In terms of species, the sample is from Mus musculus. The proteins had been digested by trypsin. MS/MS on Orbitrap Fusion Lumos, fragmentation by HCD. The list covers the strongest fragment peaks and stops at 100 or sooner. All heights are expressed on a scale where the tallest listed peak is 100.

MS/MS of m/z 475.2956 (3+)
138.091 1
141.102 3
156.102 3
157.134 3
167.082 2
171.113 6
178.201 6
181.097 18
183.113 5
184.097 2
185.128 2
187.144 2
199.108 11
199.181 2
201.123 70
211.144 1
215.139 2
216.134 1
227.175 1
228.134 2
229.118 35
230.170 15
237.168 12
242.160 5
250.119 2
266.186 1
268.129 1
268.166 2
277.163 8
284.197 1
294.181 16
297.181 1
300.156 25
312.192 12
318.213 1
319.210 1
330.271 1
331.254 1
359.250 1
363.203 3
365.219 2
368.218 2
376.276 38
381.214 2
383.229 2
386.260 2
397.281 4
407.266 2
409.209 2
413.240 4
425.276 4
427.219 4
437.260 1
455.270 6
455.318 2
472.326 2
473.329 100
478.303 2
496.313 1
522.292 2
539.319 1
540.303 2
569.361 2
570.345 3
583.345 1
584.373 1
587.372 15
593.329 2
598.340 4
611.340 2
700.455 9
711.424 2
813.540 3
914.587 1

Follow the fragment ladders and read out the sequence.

Precursor m/z = 475.2956, charge = 3+, neutral mass = 1422.865 Da.

y ions in order from the C-terminus, measured from water plus a proton (19.018):
y1 376.276: +357.258 = K(+229.16)
y2 473.329: +97.053 = P
y3 587.372: +114.043 = N
y4 700.455: +113.083 = L/I
y5 813.540: +113.085 = L/I
y6 914.587: +101.047 = T
What remains between the final y ion and the whole peptide (MH+)? 509.29 = a stretch that the mass alone does not identify

From a start of one proton (1.007), the b ions read from the N-terminal end:
b2 229.118: +228.111 = possibly D + L/I, or E + V, or M + P (order not shown)
b3 300.156: +71.038 = A
b4 413.240: +113.084 = L/I
b6 611.340: +198.100 = possibly P + T (order not shown)

b 413.240 plus y 914.587 differs from the neutral mass plus two protons by 97.05 = P

These singly charged ions give only part of the sequence: [228.111]ALPTLLNPK[TMT6plex]. Each L may be isoleucine.

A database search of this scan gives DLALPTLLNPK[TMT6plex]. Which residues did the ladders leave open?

228.111: DL, 228.111 by calculation
The peptide's calculated mass is 1422.865 Da.

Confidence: 99%
Peak annotations: 157.134 -> internal-LA-CO, 171.113 -> internal-PT-CO, 181.097 -> internal-PT-H2O, 185.128 -> internal-LA, 187.144 -> internal-TL-CO, 199.108 -> internal-PT, 199.181 -> internal-LL-CO, 201.123 -> a(2), 211.144 -> internal-LP, 215.139 -> internal-TL, 227.175 -> internal-LL, 228.134 -> internal-LN, 229.118 -> b(2), 230.170 -> intact tag, 237.168 -> y(2)++, 294.181 -> internal-LPT-H2O, 300.156 -> b(3), 312.192 -> internal-LPT, 359.250 -> y(1)-NH3, 376.276 -> y(1), 383.229 -> internal-ALPT, 413.240 -> b(4), 425.276 -> internal-LPTL, 455.318 -> y(2)-H2O, 473.329 -> y(2), 539.319 -> internal-PTLLN, 569.361 -> y(3)-H2O, 570.345 -> y(3)-NH3, 583.345 -> a(6), 587.372 -> y(3), 593.329 -> b(6)-H2O, 611.340 -> b(6), 700.455 -> y(4), 813.540 -> y(5), 914.587 -> y(6)